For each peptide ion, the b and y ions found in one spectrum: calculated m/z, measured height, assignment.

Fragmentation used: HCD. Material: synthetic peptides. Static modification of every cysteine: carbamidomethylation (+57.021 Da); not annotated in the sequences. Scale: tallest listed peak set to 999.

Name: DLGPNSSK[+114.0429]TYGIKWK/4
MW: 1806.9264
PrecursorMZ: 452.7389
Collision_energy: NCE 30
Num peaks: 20
147.113 370 y1
229.118 509 b2
286.140 90 b3
316.200 70 y5 2+
333.192 420 y2
397.732 220 y6 2+
448.255 140 y7 2+
461.287 240 y3
508.272 999 y12 3+
527.279 689 y13 3+
569.324 260 y8 2+
574.371 110 y4
612.840 420 y9 2+
631.393 769 y5
656.356 799 y10 2+
713.378 879 y11 2+
761.904 70 y12 2+
790.415 110 y13 2+
794.456 430 y6
895.504 280 y7

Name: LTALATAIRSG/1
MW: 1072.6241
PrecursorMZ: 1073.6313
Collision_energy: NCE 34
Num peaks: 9
215.139 293 b2
286.176 999 b3
319.172 241 y3
399.260 620 b4
470.297 551 b5
503.294 431 y5
571.345 517 b6
642.382 620 b7
911.567 896 b9

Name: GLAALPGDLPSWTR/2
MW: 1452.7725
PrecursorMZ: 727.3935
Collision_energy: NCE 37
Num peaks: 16
171.113 280 b2
175.119 80 y1
242.150 999 b3
276.167 30 y2
313.187 500 b4
426.271 30 b5
462.246 20 y3
514.762 60 y9 2+
549.278 30 y4
646.331 280 y5
759.415 619 y6
874.442 50 y7
931.463 90 y8
1028.516 909 y9
1141.600 60 y10
1212.637 20 y11

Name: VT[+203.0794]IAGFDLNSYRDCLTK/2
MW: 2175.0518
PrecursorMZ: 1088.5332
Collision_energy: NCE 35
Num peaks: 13
147.113 110 y1
248.160 400 y2
521.275 250 y4
794.875 130 y13 2+
830.393 509 y14 2+
886.935 490 y15 2+
1042.499 400 y8
1156.542 549 y9
1269.626 999 y10
1384.663 410 b11
1531.721 150 y12
1588.742 579 y13
1659.780 440 y14

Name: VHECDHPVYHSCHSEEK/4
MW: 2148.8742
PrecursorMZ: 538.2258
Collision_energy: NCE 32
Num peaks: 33
147.113 340 y1
237.135 809 b2
276.155 470 y2
315.148 100 y5 2+
366.177 140 b3
389.650 210 b6 2+
438.177 200 b7 2+
438.679 230 y7 2+
458.203 889 y11 3+
487.711 110 b8 2+
492.230 270 y4
503.889 90 y12 3+
507.209 140 y8 2+
569.243 130 b9 2+
582.568 60 b14 3+
588.741 400 y9 2+
595.575 130 y14 3+
625.583 160 b15 3+
629.289 290 y5
638.275 270 y10 2+
638.590 400 y15 3+
641.235 300 b5
668.597 80 b16 3+
684.276 380 y16 3+
686.801 999 y11 2+
755.331 70 y12 2+
778.294 280 b6
789.320 190 y6
875.346 120 b7
876.352 350 y7
892.859 60 y14 2+
1013.411 110 y8
1176.474 130 y9

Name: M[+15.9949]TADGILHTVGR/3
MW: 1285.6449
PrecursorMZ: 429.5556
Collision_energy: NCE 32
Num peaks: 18
175.119 120 y1
232.140 110 y2
249.090 140 b2
285.161 500 y5 2+
320.127 20 b3
331.209 220 y3
341.703 410 y6 2+
398.245 60 y7 2+
426.756 549 y8 2+
432.257 999 y4
484.270 589 y9 2+
519.788 480 y10 2+
569.315 959 y5
570.312 270 y11 2+
682.399 679 y6
795.484 40 y7
852.505 90 y8
967.532 60 y9

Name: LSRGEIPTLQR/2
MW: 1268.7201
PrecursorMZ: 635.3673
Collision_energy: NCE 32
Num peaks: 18
175.119 690 y1
201.123 103 b2
303.178 82 y2
357.224 216 b3
377.216 51 b7 2+
416.262 62 y3
427.740 41 b8 2+
535.309 82 y9 2+
543.289 371 b5
578.825 113 y10 2+
614.362 999 y5
656.373 422 b6
727.446 402 y6
854.473 319 b8
856.489 62 y7
913.510 618 y8
967.557 268 b9
1095.616 330 b10

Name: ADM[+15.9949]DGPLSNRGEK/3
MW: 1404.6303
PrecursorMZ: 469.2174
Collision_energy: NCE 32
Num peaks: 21
147.113 120 y1
187.071 200 b2
302.164 20 y5 2+
333.177 30 y3
334.107 50 b3
345.680 120 y6 2+
402.222 40 y7 2+
449.134 10 b4
450.749 370 y8 2+
479.259 999 y9 2+
489.278 20 y4
506.155 40 b5
536.773 609 y10 2+
603.321 100 y5
610.290 380 y11 2+
667.804 250 y12 2+
690.353 410 y6
803.437 120 y7
900.490 120 y8
957.511 110 y9
1072.538 50 y10